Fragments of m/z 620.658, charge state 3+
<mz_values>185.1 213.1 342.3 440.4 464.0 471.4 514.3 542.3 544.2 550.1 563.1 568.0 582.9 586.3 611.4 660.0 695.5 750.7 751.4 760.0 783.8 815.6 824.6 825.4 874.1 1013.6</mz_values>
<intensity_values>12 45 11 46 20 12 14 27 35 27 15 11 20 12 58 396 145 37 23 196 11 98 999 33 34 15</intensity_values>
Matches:
1) LVEEAPSPILDDETR[Label:13C(6)15N(4)]R[Label:13C(6)15N(4)] (very high)
Modified residues: a heavy SILAC label on R15 and a heavy SILAC label on R16; Formula: C66[13C]12H130N14[15N]8O29; Calculated monoisotopic mass: 1858.9539 Da; Explained intensity: 86%; Cleavages seen: 5 of 15; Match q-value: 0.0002
Fragment assignments: 660.0 y11++, 440.4 y11+++, 695.5 y12++, 760.0 y13++, 824.6 y14++, 550.1 y14+++, 874.1 y15++, 213.1 b2, 342.3 b3, 542.3 b5, 815.6 y14-H2O++

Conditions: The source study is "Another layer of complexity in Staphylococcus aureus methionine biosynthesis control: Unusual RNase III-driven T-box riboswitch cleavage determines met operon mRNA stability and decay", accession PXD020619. The sample comes from Staphylococcus aureus subsp. aureus str. Newman. Recorded for this sample: strain: Newman; material: cells; medium: chemically defined medium without methionine; treatment: methionine addition after methionine deprivation; dose: 10 mM methionine. Digestion protease: trypsin. The fragment scans are low resolution (about ±0.5 m/z).